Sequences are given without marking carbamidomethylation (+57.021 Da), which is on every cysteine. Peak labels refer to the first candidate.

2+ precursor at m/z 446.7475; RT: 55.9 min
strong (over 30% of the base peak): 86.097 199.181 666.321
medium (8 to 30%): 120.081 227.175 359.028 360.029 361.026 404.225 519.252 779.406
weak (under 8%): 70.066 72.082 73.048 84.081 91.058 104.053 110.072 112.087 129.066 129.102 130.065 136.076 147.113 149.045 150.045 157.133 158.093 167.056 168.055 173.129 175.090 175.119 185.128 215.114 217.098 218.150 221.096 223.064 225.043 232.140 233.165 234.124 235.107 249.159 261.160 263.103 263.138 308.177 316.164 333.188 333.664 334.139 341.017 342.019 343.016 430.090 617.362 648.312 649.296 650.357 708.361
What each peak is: 86.097 is Imm-L/I | 112.087 is Imm-R-NH3 | 120.081 is Imm-F | 158.093 is y1-NH3+ | 175.119 is y1+ | 199.181 is a2+ | 215.114 is y2-NH3+ | 227.175 is b2+ | 232.140 is y2+ | 233.165 is internal LF-CO | 235.107 is internal FD-CO | 261.160 is internal LF | 263.103 is internal FD | 316.164 is y3-NH3+ | 333.188 is y3+ | 333.664 is y6++ | 334.139 is internal FDA | 404.225 is y4+ | 519.252 is y5+ | 648.312 is y6-H2O+ | 649.296 is y6-NH3+ | 666.321 is y6+ | 779.406 is y7+
First choice: LLFDATGR
ID confidence: 99%
Modifications: none
Elemental formula: C40H65N11O12
Calculated mass: 891.4814 Da
Precursor error: -1.1 ppm
Source protein: Threonine synthase (thrC, A0A9W6GX24)
Protein positions: 319-326

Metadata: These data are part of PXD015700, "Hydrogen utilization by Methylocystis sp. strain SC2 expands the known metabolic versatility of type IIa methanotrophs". Source organism: Methylocystis hydrogenophila. Sample details: strain: SC2; material: cells. Digestion: trypsin. Spectra were acquired on Q Exactive.